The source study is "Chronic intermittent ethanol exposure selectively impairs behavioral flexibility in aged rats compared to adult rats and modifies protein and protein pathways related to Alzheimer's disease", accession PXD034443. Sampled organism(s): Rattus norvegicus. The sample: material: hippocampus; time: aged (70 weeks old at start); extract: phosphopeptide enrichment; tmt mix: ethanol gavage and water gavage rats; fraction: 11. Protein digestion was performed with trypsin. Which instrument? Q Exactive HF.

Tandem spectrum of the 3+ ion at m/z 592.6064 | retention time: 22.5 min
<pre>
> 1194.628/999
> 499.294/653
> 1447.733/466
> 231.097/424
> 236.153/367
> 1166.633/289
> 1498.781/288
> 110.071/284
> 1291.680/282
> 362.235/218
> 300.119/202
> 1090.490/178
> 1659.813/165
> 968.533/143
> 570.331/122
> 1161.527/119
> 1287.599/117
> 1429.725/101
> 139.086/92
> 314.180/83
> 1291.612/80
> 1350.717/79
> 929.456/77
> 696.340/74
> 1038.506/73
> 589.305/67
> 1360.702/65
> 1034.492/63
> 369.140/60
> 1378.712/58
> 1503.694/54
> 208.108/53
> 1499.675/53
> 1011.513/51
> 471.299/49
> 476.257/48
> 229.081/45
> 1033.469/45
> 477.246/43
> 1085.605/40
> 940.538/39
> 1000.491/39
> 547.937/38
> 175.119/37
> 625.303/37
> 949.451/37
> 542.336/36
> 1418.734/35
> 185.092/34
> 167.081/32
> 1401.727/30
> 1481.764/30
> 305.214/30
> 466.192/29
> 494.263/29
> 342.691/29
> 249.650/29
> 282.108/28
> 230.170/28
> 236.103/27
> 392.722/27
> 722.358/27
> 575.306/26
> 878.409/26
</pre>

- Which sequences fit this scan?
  {"[TMTpro]-GHAGGQRPEPSS[Phospho]PD": 0.98}

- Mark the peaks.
  H immonium (110.071), internal PS-H2O (167.081), internal PS (185.092), y2 (231.097), y3-H3PO4 (300.119), cleaved tag (305.214), b4^2 (314.180), b5^2 (342.691), b1 (362.235), a2 (471.299), b7-NH3^2 (476.257), b2 (499.294), a3 (542.336), b3 (570.331), b9-NH3^2 (589.305), a7 (940.538), b7 (968.533), a9 (1166.633), b9 (1194.628), b10 (1291.680), a11 (1350.717), b11-H2O (1360.702), b11 (1378.712), b12-H3PO4 (1447.733)

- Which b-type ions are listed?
  b1, b2, b3, b4, b5, b7, b9, b10 and b11.

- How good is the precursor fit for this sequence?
  Calc. m/z 592.6060, error +0.8 ppm.

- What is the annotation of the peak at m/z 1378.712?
  mz=1378.712; ion=b11; description=the first 11 residues (GHAGGQRPEPS), charge 1+

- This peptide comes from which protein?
  GTP-binding protein REM 2 (Rem2, Q9WTY2), residues 285 to 298.